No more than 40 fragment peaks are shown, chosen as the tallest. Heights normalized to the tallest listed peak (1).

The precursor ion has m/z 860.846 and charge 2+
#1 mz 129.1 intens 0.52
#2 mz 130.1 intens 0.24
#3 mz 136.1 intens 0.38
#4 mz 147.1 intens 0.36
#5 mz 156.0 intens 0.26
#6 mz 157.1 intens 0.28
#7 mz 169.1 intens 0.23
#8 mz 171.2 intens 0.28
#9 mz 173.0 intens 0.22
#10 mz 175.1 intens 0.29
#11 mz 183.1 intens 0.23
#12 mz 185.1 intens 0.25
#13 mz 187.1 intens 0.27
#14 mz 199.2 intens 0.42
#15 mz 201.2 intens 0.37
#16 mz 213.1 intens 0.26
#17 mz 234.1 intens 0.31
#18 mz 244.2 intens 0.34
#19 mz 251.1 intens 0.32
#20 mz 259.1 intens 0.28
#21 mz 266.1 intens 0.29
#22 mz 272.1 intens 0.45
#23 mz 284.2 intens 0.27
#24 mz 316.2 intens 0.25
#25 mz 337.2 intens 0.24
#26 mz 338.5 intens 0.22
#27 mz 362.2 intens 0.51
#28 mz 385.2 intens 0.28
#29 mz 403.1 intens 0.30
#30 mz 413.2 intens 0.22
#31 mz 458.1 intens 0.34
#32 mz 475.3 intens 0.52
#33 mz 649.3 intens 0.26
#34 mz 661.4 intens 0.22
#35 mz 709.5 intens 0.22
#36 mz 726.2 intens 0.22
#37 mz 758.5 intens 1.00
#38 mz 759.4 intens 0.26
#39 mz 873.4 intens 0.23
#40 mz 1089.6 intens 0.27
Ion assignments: y1+ +K at 147.1 | y2+ +S at 234.1 | y4+ +GA at 362.2 | y5+ +L at 475.3 | y7+ +SV at 661.4 | y8+ +P at 758.5 | y9+ +D at 873.4 | y11+ +DT at 1089.6 | y1-H2O+ at 129.1 | b2-H3PO4+ at 201.2 | b3-H3PO4+ at 316.2 | b4-H3PO4+ at 403.1 | b6-H3PO4+ at 649.3 | y8+ iso1 at 759.4
Leading candidate: MS(ph)DSMDTDPSVLGASK (prob. 70%); or MSDS(ph)MDTDPSVLGASK (prob. 25%)
Protein match: Ras-related protein Rab-3B (Rab3b, Q9CZT8)
Neutral mass: 1719.677 Da

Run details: Sample: Mus musculus. Spectrometer: Orbitrap Fusion Lumos. Fragment m/z values are accurate only to about 0.5.